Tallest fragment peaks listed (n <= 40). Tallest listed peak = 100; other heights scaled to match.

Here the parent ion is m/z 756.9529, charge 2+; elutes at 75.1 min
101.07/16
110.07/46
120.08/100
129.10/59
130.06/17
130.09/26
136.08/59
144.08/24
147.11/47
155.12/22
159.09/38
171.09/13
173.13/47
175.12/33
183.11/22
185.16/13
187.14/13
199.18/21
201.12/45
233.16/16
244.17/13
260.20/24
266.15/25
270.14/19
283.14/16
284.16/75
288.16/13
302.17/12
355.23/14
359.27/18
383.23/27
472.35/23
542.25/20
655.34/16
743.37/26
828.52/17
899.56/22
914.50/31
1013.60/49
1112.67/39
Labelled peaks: 147.11 (y1 +K), 260.20 (y2 +I), 359.27 (y3 +V), 472.35 (y4 +L), 828.52 (y7 +DQI), 899.56 (y8 +A), 1013.60 (y9 +N), 1112.67 (y10 +V), 201.12 (b2 +LS), 302.17 (b3 +T), 129.10 (y1-H2O), 130.09 (y1-NH3), 183.11 (b2-H2O), 284.16 (b3-H2O), 383.23 (b4-H2O), 173.13 (a2), 270.14 (internal STV-H2O), 288.16 (internal STV), 355.23 (internal QIL), 101.07 (Q immonium)
Best candidate: LSTVVNADQILVIK
Certainty: almost certain, 99%
Next best: n/a
Elemental formula: C68H121N17O21 | Theoretical neutral mass: 1511.8923 Da | Cleavages seen: 10 of 13 | Neutral mass: 1511.891 Da

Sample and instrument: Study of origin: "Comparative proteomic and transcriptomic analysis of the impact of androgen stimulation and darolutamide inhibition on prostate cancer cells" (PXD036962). Material from Homo sapiens was analysed. Experimental condition: strain: VCaP; material: prostate cancer cell line. Peptides were generated by digestion with trypsin. Run on Q Exactive Plus, fragmented with HCD.